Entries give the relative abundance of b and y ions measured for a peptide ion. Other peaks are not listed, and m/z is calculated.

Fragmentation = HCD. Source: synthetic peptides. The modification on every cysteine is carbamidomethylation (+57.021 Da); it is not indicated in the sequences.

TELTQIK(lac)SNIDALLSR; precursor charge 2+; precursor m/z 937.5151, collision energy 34
175.119: 12 [y1]
231.098: 60 [b2]
262.151: 14 [y2]
344.182: 22 [b3]
375.235: 15 [y3]
445.229: 10 [b4]
488.319: 10 [y4]
559.356: 44 [y5]
573.288: 8 [b5]
594.833: 1 [y10++]
674.383: 18 [y6]
686.372: 5 [b6]
787.467: 10 [y7]
886.488: 1 [b7]
901.510: 21 [y8]
988.542: 80 [y9]
1188.658: 100 [y10]
1200.647: 1 [b10]
1301.742: 49 [y11]
1429.801: 19 [y12]
1530.849: 13 [y13]
1643.933: 3 [y14]

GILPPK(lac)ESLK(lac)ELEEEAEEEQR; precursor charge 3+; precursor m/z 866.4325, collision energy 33
171.113: 65 [b2]
175.119: 65 [y1]
284.197: 31 [b3]
303.178: 51 [y2]
432.220: 42 [y3]
561.263: 75 [y4]
678.419: 13 [b6]
690.305: 78 [y5]
761.342: 91 [y6]
807.461: 28 [b7]
890.385: 83 [y7]
1007.577: 21 [b9]
1019.428: 100 [y8]
1148.470: 71 [y9]
1157.550: 86 [y18++]
1207.693: 11 [b10]
1261.554: 43 [y10]
1336.736: 30 [b11]
1390.597: 28 [y11]

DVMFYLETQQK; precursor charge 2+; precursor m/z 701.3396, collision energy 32
147.113: 44 [y1]
215.103: 100 [b2]
275.171: 16 [y2]
346.143: 44 [b3]
493.212: 7 [b4]
504.278: 27 [y4]
633.320: 36 [y5]
656.275: 4 [b5]
746.404: 36 [y6]
898.401: 1 [b7]
909.468: 52 [y7]
1056.536: 32 [y8]
1127.508: 2 [b9]
1187.577: 10 [y9]

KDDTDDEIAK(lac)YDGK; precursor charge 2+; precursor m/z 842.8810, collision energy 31
147.113: 19 [y1]
204.134: 100 [y2]
244.129: 23 [b2]
319.161: 46 [y3]
359.156: 21 [b3]
460.204: 6 [b4]
482.225: 59 [y4]
502.214: 1 [b9++]
575.231: 17 [b5]
602.272: 3 [b10++]
682.341: 40 [y5]
690.258: 24 [b6]
741.318: 2 [b12++]
753.378: 44 [y6]
778.834: 1 [y13++]
819.300: 9 [b7]
866.462: 15 [y7]
932.384: 20 [b8]
995.504: 14 [y8]
1003.421: 18 [b9]
1110.531: 16 [y9]
1203.538: 16 [b10]
1225.558: 9 [y10]
1326.606: 13 [y11]
1366.601: 1 [b11]
1441.633: 14 [y12]
1481.628: 13 [b12]
1538.649: 2 [b13]
1556.660: 22 [y13]